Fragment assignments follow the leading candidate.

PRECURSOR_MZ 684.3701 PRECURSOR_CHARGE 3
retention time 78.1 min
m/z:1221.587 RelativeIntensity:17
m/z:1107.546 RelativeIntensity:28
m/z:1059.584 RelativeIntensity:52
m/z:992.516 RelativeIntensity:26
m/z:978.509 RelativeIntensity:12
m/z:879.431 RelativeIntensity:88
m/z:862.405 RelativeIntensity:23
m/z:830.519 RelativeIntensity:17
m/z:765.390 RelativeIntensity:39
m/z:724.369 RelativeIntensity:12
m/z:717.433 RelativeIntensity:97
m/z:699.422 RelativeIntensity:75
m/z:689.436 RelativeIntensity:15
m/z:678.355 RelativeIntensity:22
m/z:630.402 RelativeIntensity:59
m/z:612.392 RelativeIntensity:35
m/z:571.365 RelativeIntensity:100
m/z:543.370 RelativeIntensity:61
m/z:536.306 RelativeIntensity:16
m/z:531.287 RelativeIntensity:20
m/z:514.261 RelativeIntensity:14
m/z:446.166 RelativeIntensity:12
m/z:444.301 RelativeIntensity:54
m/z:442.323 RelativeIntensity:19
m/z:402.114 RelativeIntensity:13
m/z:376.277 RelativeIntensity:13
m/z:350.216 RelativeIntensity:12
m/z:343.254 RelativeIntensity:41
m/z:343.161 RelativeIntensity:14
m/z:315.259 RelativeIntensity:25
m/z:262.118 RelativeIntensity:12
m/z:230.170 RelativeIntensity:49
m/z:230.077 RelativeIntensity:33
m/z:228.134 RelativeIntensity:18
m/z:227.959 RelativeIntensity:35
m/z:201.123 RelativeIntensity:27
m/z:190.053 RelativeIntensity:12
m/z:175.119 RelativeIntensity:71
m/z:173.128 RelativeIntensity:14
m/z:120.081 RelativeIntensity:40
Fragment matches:
175.119 → y1
531.287 → y4
678.355 → y5
765.390 → y6
879.431 → y7
992.516 → y8
1107.546 → y9
1221.587 → y10
343.254 → b1
444.301 → b2
543.370 → b3
630.402 → b4
717.433 → b5
830.519 → b6
1059.584 → b8
514.261 → y4-NH3
862.405 → y7-NH3
612.392 → b4-H2O
699.422 → b5-H2O
315.259 → a1
689.436 → a5
173.128 → internal TV-CO
201.123 → internal TV
228.134 → internal IN
230.077 → internal ND
262.118 → internal FN
343.161 → internal IND
120.081 → Imm-F
230.170 → intact tag
Peptide call: [TMT6plex]-ITVSSINDINSFNLER - 99%
Modified residues: a TMT 6/10/11-plex tag on the N-terminus
Chemical formula: C86[13C]4H148N23[15N]O30
Calculated mass: 2050.0898 Da
Mass error: -0.6 ppm
Cleavages seen: 13 of 15
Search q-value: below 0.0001
Taxon: Drosophila melanogaster
Stretches of unproven order: N13-E15

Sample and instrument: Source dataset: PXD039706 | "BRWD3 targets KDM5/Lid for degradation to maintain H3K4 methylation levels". The sample is from Drosophila melanogaster. Conditions of this sample: material: embryos; time: 18-24 h after egg laying; extract: anti-HA immunoprecipitation; mixed conditions: BRWD3-HA IP and Oregon-R control IP, 3 replicates each. The proteins had been digested by trypsin. Spectra were acquired by HCD fragmentation; the instrument was Orbitrap Fusion.